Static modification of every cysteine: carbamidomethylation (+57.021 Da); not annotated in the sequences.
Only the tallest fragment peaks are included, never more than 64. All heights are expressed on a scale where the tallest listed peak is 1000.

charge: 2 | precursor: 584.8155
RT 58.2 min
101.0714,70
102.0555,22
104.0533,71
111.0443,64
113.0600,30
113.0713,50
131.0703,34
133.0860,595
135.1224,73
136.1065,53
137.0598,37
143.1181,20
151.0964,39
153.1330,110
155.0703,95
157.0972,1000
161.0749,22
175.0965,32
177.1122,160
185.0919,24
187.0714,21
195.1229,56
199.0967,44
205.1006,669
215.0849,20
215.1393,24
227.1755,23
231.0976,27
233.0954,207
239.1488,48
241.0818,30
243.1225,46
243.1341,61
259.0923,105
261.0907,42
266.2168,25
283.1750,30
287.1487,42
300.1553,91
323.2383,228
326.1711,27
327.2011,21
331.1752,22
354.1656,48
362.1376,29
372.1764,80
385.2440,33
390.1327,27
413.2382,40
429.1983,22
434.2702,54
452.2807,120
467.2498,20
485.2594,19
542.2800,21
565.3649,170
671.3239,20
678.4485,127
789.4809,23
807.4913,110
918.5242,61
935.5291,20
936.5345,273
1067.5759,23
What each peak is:
153.1330  y1
266.2168  y2
323.2383  y3
452.2807  y4
565.3649  y5
678.4485  y6
807.4913  y7
936.5345  y8
1067.5759  y9
233.0954  b2
362.1376  b3
135.1224  y1-H2O
136.1065  y1-NH3
434.2702  y4-H2O
789.4809  y7-H2O
918.5242  y8-H2O
215.0849  b2-H2O
205.1006  a2
187.0714  int EG
215.1393  int EI-CO
227.1755  int IL
231.0976  int EE-CO
241.0818  int EE-H2O
243.1341  int EI
259.0923  int EE
261.0907  int ME
300.1553  int LEG
354.1656  int EEI-H2O
372.1764  int EEI
390.1327  int MEE
413.2382  int ILEG
485.2594  int EEIL
102.0555  immonium E
104.0533  immonium M
Proposed peptides:
#1 TMEEILEGLK(+6) - very strong
Chemical formula: C44[13C]6H87N11O18S
Monoisotopic mass: 1167.6153 Da
Precursor error: +1.0 ppm
Share of listed intensity explained: 53%
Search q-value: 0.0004
From protein: Serine protease inhibitor A3K (Serpina3k, P07759)
Measured neutral mass: 1167.616 Da

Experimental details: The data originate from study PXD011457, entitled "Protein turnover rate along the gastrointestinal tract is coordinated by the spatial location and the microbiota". Species: Mus musculus. Conditions of this sample: treatment: germ-free. Protein cleavage by trypsin. The fragments were produced by HCD.